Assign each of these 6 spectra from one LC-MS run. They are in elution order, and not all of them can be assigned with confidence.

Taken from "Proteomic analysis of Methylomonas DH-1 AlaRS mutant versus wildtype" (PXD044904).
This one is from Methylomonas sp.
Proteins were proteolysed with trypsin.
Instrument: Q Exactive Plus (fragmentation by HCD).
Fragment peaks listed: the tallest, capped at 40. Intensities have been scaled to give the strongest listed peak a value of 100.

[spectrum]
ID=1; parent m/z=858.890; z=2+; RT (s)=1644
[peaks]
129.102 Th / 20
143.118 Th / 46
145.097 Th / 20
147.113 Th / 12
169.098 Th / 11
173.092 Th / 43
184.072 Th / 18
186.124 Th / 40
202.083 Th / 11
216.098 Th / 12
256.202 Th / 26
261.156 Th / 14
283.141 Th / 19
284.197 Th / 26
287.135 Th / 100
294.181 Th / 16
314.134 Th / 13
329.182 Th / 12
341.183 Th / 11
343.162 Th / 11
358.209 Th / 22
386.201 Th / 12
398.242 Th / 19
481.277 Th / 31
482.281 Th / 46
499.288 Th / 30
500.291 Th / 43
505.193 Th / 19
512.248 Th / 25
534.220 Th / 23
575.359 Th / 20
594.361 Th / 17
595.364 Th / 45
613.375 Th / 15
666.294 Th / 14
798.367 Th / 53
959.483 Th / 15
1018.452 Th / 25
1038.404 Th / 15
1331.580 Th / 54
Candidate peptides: no reliable match

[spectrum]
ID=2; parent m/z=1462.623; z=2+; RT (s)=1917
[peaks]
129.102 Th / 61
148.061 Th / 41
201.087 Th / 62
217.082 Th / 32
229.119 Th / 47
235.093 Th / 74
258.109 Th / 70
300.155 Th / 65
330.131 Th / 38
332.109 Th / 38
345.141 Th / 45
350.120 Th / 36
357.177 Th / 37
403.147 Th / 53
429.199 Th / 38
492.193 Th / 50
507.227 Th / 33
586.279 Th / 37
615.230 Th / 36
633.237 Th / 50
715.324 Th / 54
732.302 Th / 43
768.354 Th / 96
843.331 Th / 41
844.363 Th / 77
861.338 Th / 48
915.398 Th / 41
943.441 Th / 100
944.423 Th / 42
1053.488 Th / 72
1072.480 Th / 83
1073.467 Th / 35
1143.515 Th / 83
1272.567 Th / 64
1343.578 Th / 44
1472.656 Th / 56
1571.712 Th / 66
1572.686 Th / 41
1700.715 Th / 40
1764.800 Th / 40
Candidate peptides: {"AKGEAEEEVEAEAEVETSDEAEVAADSE via the M+1 peak": "99%"}
PTMs: none | Protein match: Small ribosomal subunit protein bS6 (rpsF, A0A291IKR7) | Location: 116-143 | Residues whose order the peaks leave open: A1-E6, E16-V23
Marked peaks: y(1) at 148.061, internal EA at 201.087, y(2)-H2O at 217.082, internal EV at 229.119, y(2) at 235.093, internal GEA at 258.109, internal VEA at 300.155, internal EAE at 330.131, y(3)-H2O at 332.109, internal AADS at 345.141, y(3) at 350.120, internal VAAD at 357.177, y(4)-H2O at 403.147, internal EVEA at 429.199, y(5) at 492.193, b(6) at 586.279, b(7) at 715.324, b(8) at 844.363, b(9) at 943.441, b(10) at 1072.480, b(11) at 1143.515, b(12) at 1272.567, b(13) at 1343.578, b(14) at 1472.656, b(15) at 1571.712

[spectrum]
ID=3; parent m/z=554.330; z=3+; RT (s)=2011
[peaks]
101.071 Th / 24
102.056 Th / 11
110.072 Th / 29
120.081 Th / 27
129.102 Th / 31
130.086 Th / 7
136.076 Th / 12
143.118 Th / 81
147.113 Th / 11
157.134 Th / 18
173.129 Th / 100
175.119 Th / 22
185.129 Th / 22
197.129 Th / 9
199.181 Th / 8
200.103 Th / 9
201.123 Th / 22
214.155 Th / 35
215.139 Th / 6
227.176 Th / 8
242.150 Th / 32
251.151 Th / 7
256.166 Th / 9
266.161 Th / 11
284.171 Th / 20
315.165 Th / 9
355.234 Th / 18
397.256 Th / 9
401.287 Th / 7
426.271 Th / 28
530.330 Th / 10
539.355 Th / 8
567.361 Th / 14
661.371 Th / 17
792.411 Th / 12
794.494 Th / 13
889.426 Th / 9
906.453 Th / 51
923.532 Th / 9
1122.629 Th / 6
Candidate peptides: {"[+57.0215]-LAIAIAQEGGIGIIHK": "70%"}
Marked peaks: Imm-Q at 101.071, Imm-E at 102.056, Imm-H at 110.072, y(1)-H2O at 129.102, y(1)-NH3 at 130.086, a(1) at 143.118, y(1) at 147.113, internal AI-CO at 157.134, internal AI at 185.129, internal II-CO at 199.181, internal AQ at 200.103, a(2) at 214.155, internal II at 227.176, b(2) at 242.150, internal IH at 251.151, internal AIA at 256.166, y(2)-H2O at 266.161, y(2) at 284.171, b(3) at 355.234, y(3) at 397.256, b(4) at 426.271, b(5) at 539.355, y(5) at 567.361, y(8) at 794.494, y(9) at 923.532, y(11) at 1122.629

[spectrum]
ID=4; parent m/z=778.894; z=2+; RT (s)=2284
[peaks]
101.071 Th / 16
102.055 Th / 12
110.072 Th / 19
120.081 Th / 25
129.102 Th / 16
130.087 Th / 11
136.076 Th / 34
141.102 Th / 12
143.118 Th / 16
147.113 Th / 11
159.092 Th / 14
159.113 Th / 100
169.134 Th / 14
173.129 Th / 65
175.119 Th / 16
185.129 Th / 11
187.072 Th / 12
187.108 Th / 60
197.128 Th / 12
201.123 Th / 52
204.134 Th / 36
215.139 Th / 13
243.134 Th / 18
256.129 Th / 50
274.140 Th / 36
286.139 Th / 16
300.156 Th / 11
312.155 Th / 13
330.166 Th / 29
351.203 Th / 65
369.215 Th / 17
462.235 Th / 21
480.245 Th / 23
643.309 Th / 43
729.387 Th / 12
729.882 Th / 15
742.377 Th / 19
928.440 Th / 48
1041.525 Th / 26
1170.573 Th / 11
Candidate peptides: {"SVSLELGEVYE[+57.0215]FK": "25%"}
Marked peaks: Imm-E at 102.055, Imm-F at 120.081, y(1)-H2O at 129.102, y(1)-NH3 at 130.087, Imm-Y at 136.076, y(1) at 147.113, a(2) at 159.113, internal SL-CO at 173.129, internal GE at 187.072, b(2) at 187.108, internal SL at 201.123, internal LE-CO at 215.139, internal LE at 243.134, b(3)-H2O at 256.129, b(3) at 274.140, internal GEV at 286.139, internal ELG at 300.156, internal SLE-H2O at 312.155, internal SLE at 330.166, b(4)-H2O at 369.215, y(3)-H2O at 462.235, y(3) at 480.245, y(4) at 643.309, y(5) at 742.377, y(7) at 928.440, y(8) at 1041.525, y(9) at 1170.573

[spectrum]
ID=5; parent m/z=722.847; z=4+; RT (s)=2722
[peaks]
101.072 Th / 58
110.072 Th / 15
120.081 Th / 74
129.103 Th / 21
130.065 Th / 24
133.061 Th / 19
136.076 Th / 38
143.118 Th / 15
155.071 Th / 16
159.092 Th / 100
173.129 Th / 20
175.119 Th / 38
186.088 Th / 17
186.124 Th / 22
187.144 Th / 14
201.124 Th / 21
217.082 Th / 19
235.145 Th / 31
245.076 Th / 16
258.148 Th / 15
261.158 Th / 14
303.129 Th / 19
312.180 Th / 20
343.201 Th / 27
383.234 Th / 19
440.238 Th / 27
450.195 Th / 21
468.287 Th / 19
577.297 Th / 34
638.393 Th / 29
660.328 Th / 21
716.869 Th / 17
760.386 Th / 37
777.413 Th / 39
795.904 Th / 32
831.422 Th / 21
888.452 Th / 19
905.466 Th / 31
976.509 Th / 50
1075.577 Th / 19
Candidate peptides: {"SSQFLSEFWNAASLDEVAQSLHQHR via the M+1 peak": "70%", "SSQFLSEFWN[+0.9840]AASLDEVAQSLHQHR": "25%"}
Deamidation and a 13C precursor both add about 1 Da.
Protein match: Biopolymer transport protein ExbB (A1356_06810, A0A291IFL2) | Location: 50-74
Marked peaks under the best match: Imm-Q at 101.072, Imm-H at 110.072, Imm-F at 120.081, Imm-W at 159.092, internal LS-CO at 173.129, y(1) at 175.119, internal NA at 186.088, internal LS at 201.124, internal SE at 217.082, internal DE at 245.076, internal FL at 261.158, b(3) at 303.129, y(2) at 312.180, internal AASL at 343.201, y(3) at 440.238, b(4) at 450.195, y(4) at 577.297, y(11)++ at 660.328, y(12)++ at 716.869, y(13)++ at 760.386, y(6) at 777.413, y(14)++ at 795.904, y(15)++ at 831.422, y(16)++ at 888.452, y(7) at 905.466, y(8) at 976.509, y(9) at 1075.577

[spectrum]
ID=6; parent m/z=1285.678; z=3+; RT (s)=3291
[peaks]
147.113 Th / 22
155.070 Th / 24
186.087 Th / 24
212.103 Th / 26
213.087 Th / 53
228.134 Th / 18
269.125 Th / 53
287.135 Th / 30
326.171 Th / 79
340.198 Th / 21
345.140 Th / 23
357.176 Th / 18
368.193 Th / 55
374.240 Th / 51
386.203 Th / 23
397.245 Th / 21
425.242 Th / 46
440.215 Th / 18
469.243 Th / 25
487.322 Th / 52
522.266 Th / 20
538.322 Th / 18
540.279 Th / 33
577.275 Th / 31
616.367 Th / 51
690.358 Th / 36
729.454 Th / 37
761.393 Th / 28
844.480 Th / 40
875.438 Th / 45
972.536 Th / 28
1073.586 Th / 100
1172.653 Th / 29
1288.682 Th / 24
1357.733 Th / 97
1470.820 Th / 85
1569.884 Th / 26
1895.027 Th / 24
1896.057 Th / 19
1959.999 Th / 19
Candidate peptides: {"GAGTVTAGDIELPHNVEIANPDLVIANVTQDIELNIK via the M+1 peak": "85%"}
PTMs: none | Protein match: DNA-directed RNA polymerase subunit alpha (rpoA, A0A177N2Y4) | Location: 106-142 | Residues whose order the peaks leave open: G1-G3, T6-L23, A26-N27, N35-I36
Marked peaks: y(1) at 147.113, b(3) at 186.087, internal NP at 212.103, internal PD at 213.087, internal LN at 228.134, b(4)-H2O at 269.125, b(4) at 287.135, internal PDL at 326.171, internal TQD at 345.140, internal QDI at 357.176, b(5)-H2O at 368.193, y(3) at 374.240, b(5) at 386.203, internal PDLV at 425.242, internal NPDL at 440.215, b(6)-H2O at 469.243, y(4) at 487.322, internal PDLVI at 538.322, b(7)-H2O at 540.279, internal PHNVE at 577.275, y(5) at 616.367, internal PHNVEI at 690.358, y(6) at 729.454, y(7) at 844.480, y(8) at 972.536, y(9) at 1073.586, y(10) at 1172.653, y(12) at 1357.733, y(13) at 1470.820, y(14) at 1569.884